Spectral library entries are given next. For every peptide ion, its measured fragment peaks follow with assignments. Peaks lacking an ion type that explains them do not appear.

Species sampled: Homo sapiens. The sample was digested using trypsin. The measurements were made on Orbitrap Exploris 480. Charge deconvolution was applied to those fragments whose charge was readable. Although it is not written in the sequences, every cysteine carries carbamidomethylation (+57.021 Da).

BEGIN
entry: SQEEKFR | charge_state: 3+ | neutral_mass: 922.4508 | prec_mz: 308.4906
- 101.1073=0.07 "K immonium"
- 102.0550=0.78 "E immonium"
- 112.0871=0.07 "R-NH3 immonium"
- 120.0808=0.37 "F immonium"
- 158.0924=0.17 "y(1)-NH3"
- 175.1190=1.00 "y(1)"
- 216.0981=0.09 "b(2)"
- 281.1609=0.05 "y(4)-H2O²⁺"
- 305.1610=0.06 "y(2)-NH3"
- 322.1874=0.88 "y(2)"
- 345.6822=0.13 "y(5)-H2O²⁺"
- 450.2828=0.09 "y(3)"
- 579.3225=0.09 "y(4)"
END
Probability: 95%

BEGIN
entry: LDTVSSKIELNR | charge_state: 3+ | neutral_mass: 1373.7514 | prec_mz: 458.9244
- 158.0922=0.05 "y(1)-NH3"
- 175.1190=0.45 "y(1)"
- 187.1077=0.04 "int(VS)"
- 189.0872=0.17 "int(DT-CO)"
- 198.1236=0.05 "int(SK-H2O)"
- 199.0712=0.09 "int(DT-H2O)"
- 201.1234=0.85 "a(2)"
- 216.1342=0.19 "int(SK)"
- 217.0819=0.21 "int(DT)"
- 229.1181=0.55 "b(2)"
- 270.1447=0.16 "int(TVS-H2O)"
- 272.1353=0.07 "y(2)-NH3"
- 285.1562=0.07 "int(SSK-H2O)"
- 288.1551=0.05 "int(TVS)"
- 289.1619=0.08 "y(2)"
- 298.1397=0.20 "int(DTV-H2O)"
- 303.1657=0.13 "int(SSK)"
- 312.1558=0.09 "b(3)-H2O"
- 316.1495=0.05 "int(DTV)"
- 330.1666=0.12 "b(3)"
- 386.7377=0.23 "y(6)²⁺"
- 402.2461=0.32 "y(3)"
- 416.2499=0.05 "int(SSKI)"
- 430.2535=0.17 "y(7)²⁺"
- 464.7646=0.06 "y(8)-H2O²⁺"
- 473.7694=0.98 "y(8)²⁺"
- 523.3031=0.41 "y(9)²⁺"
- 531.2885=0.72 "y(4)"
- 564.8206=0.06 "y(10)-H2O²⁺"
- 573.8275=0.90 "y(10)²⁺"
- 622.3355=0.36 "y(11)-H2O²⁺"
- 631.3408=0.89 "y(11)²⁺"
- 644.3728=0.96 "y(5)"
- 772.4670=0.29 "y(6)"
- 859.4990=0.37 "y(7)"
- 928.5197=0.07 "y(8)-H2O"
- 929.5087=0.08 "y(8)-NH3"
- 946.5315=1.00 "y(8)"
- 1045.5996=0.08 "y(9)"
END
Probability: 99%

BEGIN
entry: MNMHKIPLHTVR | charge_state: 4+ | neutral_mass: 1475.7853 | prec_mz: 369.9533
- 158.0926=0.09 "y(1)-NH3"
- 175.1189=1.00 "y(1)"
- 183.1492=0.34 "int(IP-CO)"
- 211.1442=0.15 "int(IP)"
- 218.0958=0.20 "a(2)"
- 246.0906=0.09 "b(2)"
- 247.6451=0.26 "y(4)-H2O²⁺"
- 256.6505=0.64 "y(4)²⁺"
- 266.1611=0.23 "int(HK)"
- 269.1068=0.13 "int(MH)"
- 274.1873=0.19 "y(2)"
- 313.1931=0.09 "y(5)²⁺"
- 352.7134=0.21 "y(6)-H2O²⁺"
- 361.7193=0.64 "y(6)²⁺"
- 367.5612=0.36 "y(9)³⁺"
- 375.2354=0.92 "y(3)"
- 379.2457=0.13 "int(HKI)"
- 383.1484=0.10 "int(NMH)"
- 411.2413=0.18 "y(10)³⁺"
- 418.2637=0.10 "y(7)²⁺"
- 449.2552=0.40 "y(11)³⁺"
- 494.2835=0.18 "y(4)-H2O"
- 512.2938=0.89 "y(4)"
- 550.8377=0.20 "y(9)²⁺"
- 625.3794=0.23 "y(5)"
- 704.4209=0.10 "y(6)-H2O"
- 722.4308=0.84 "y(6)"
- 835.5153=0.20 "y(7)"
END
Probability: 99%